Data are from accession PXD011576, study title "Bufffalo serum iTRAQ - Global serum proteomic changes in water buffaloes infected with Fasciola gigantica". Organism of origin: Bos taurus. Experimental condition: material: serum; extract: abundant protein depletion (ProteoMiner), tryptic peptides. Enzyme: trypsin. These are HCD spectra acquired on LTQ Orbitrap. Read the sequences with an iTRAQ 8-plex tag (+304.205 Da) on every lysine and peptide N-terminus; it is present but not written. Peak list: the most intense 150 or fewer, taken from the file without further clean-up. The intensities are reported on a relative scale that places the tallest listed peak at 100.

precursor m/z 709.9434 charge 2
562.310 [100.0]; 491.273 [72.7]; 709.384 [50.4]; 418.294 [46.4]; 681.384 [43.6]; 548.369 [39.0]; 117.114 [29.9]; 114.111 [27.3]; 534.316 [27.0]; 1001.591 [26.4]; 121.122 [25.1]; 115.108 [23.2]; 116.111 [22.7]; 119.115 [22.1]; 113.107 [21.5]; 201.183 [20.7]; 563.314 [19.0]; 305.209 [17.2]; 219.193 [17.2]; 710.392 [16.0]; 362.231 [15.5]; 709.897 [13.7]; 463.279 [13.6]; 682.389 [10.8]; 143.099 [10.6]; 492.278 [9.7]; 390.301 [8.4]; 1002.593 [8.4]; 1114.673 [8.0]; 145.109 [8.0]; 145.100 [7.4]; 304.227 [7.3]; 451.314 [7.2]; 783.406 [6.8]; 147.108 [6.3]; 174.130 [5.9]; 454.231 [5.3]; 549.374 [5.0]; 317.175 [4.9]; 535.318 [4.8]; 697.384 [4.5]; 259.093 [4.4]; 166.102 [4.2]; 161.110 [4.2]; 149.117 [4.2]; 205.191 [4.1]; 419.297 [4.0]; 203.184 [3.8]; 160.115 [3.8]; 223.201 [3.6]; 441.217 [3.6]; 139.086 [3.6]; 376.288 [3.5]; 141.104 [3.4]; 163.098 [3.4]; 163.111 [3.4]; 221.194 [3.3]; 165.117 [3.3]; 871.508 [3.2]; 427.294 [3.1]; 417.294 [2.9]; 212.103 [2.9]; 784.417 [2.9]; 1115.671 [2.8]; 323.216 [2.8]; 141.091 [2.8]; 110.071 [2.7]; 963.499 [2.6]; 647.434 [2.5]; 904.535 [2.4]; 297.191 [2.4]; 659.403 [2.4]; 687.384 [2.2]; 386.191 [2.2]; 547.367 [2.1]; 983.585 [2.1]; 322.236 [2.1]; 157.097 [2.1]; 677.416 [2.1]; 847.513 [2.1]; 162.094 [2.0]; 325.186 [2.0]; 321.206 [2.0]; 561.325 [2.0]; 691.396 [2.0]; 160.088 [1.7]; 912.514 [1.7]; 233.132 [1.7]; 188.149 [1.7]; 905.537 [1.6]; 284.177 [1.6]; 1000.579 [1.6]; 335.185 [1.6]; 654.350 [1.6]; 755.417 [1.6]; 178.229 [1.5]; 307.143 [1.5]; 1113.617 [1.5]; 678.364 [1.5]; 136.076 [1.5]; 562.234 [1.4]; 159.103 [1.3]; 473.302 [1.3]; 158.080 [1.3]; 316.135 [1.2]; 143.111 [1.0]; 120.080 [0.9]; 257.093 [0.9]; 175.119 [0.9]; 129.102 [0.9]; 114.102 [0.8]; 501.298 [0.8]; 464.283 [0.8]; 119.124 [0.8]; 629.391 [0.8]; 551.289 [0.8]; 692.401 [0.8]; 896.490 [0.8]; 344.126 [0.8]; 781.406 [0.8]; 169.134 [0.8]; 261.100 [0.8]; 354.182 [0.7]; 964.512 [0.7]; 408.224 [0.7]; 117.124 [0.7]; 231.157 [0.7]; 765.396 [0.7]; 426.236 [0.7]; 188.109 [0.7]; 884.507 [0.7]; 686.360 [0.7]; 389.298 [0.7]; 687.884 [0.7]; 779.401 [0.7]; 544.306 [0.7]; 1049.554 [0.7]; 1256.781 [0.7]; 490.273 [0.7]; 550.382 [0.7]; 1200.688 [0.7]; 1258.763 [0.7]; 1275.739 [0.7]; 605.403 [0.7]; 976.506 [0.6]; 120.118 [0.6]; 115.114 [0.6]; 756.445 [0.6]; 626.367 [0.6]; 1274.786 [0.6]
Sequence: LPGGLEPK 98%
PTMs: only the fixed ones
Elemental formula: C51[13C]14H111N15[15N]2O17
Error: -2.2 ppm
Share of listed intensity explained: 35%
Backbone bonds with an ion: 7 of 7
Residues whose order the peaks leave open: none
Assigned peaks: reporter ion at 113.11 | reporter ion at 114.10 | reporter ion at 114.11 | reporter ion at 115.11 | reporter ion at 115.11 | reporter ion at 116.11 | reporter ion at 117.11 | reporter ion at 119.12 | reporter ion at 120.12 | reporter ion at 121.12 | internal PGG at 212.10 | tag ion at 305.21 | internal PGGL at 325.19 | a1 at 390.30 | b1 at 418.29 | b1 isotope at 419.30 | y1 at 451.31 | y7^2 at 501.30 | y2 at 548.37 | y2 isotope at 549.37 | y2 2nd isotope at 550.38 | b4 at 629.39 | y3-H2O at 659.40 | y3 at 677.42 | y5 at 847.51 | b6 at 871.51 | y6 at 904.54 | y6 isotope at 905.54 | y7-H2O at 983.59 | y7 at 1001.59 | y7 isotope at 1002.59